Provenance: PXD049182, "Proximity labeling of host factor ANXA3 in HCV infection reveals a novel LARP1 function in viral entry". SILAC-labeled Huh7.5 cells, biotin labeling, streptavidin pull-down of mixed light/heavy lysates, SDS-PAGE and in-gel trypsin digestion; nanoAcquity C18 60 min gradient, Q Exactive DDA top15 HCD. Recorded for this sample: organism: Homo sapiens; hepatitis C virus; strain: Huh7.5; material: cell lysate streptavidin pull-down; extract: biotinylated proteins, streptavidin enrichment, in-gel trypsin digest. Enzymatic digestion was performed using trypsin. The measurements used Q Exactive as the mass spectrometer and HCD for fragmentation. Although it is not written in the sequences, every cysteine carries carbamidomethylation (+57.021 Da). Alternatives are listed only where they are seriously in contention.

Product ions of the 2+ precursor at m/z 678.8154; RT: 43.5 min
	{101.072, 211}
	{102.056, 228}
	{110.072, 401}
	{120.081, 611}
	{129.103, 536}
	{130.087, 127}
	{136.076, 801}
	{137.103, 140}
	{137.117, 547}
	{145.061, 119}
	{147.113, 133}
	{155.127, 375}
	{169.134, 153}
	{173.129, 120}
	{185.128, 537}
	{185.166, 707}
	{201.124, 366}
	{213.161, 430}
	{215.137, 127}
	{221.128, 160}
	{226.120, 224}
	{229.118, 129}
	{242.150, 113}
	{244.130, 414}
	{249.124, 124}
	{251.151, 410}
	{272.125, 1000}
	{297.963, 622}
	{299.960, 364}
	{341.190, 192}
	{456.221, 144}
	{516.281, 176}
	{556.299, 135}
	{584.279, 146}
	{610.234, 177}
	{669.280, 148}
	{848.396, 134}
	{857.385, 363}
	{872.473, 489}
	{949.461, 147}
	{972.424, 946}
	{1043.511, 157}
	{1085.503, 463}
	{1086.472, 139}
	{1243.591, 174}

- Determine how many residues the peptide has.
  The peptide is 12 residues long.

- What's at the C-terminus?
  Lysine (K).

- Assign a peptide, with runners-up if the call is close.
  GDVLDCLQDGEK(+8.01), probability 0.99

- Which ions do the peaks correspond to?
  155.127 is y1, 341.190 is y3, 456.221 is y4, 584.279 is y5, 857.385 is y7, 972.424 is y8, 1085.503 is y9, 272.125 is b3, 137.117 is y1-H2O, 145.061 is a2, 244.130 is a3, 101.072 is Imm-Q, 102.056 is Imm-E

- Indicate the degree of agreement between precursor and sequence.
  Theoretical m/z = 678.8132, thus error = +3.2 ppm.

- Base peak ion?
  The identity of the m/z 272.125 peak is b3: the first 3 residues (GDV), charge 1+.